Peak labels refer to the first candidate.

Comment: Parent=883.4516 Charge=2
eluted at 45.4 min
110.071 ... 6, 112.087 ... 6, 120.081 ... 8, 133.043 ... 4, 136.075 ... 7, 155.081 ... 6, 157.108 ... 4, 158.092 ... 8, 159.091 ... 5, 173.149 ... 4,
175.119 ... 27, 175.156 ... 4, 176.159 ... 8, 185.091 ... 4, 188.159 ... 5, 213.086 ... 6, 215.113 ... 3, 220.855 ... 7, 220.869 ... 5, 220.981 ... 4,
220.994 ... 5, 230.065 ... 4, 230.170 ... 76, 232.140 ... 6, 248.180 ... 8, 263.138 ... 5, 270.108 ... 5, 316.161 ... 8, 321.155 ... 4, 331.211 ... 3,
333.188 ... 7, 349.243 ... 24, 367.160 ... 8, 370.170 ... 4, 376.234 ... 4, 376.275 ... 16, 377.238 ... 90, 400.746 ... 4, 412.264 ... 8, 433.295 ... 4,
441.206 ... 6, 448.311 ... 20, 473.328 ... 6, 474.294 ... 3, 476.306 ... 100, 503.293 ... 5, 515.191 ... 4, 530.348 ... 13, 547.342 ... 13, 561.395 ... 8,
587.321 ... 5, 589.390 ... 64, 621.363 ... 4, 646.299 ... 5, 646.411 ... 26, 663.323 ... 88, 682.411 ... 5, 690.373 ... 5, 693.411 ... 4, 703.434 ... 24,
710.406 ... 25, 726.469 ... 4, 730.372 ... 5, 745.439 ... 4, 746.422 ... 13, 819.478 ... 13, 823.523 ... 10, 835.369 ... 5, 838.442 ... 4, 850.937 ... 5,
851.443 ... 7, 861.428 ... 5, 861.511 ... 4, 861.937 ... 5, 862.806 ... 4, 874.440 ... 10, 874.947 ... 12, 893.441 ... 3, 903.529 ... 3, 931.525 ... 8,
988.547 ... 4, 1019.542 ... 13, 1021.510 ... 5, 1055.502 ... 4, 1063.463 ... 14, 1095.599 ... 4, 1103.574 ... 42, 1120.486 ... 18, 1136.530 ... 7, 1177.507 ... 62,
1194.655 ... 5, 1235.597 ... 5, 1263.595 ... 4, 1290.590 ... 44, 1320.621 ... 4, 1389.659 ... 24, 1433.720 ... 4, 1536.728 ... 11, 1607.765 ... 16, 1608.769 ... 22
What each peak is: y1 at 175.119; y2 at 232.140; y3 at 333.188; y5 at 503.293; y6 at 663.323; y8 at 835.369; y10 at 1063.463; y11 at 1120.486; y12 at 1177.507; y13 at 1290.590; y14 at 1389.659; b1 at 377.238; b2 at 476.306; b3 at 589.390; b4 at 646.411; b5 at 703.434; b7 at 931.525; b8 at 988.547; b9 at 1103.574; b10 at 1263.595; b11 at 1320.621; b12 at 1433.720; y1-18 at 157.108; y1-17 at 158.092; y2-17 at 215.113; y3-17 at 316.161; y6-17 at 646.299; a1 at 349.243; a2 at 448.311; a3 at 561.395; a7 at 903.529; precursor-18^2 at 874.440; internal GP at 155.081; imm. R-17 at 112.087; imm. F at 120.081; imm. C(cam) at 133.043; cleaved tag at 230.170; precursor-18^2 isotope at 874.947
Interpretation: (tmt)-FVIGGPMGDC(cam)GLTGR [high]
Modifications: a TMT 6/10/11-plex tag on the N-terminus and carbamidomethylation on C10 | Formula: C73[13C]4H125N20[15N]O22S2 | Taxon: Oceanidesulfovibrio marinus

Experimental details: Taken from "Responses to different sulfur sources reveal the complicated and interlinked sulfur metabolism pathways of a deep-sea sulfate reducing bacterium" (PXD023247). The sample was sourced from Oceanidesulfovibrio marinus. Recorded for this sample: run type: fraction series; strain: CS1; material: cells. Proteolytic enzyme: trypsin. Fragment spectra were generated by HCD and measured on Q Exactive Plus.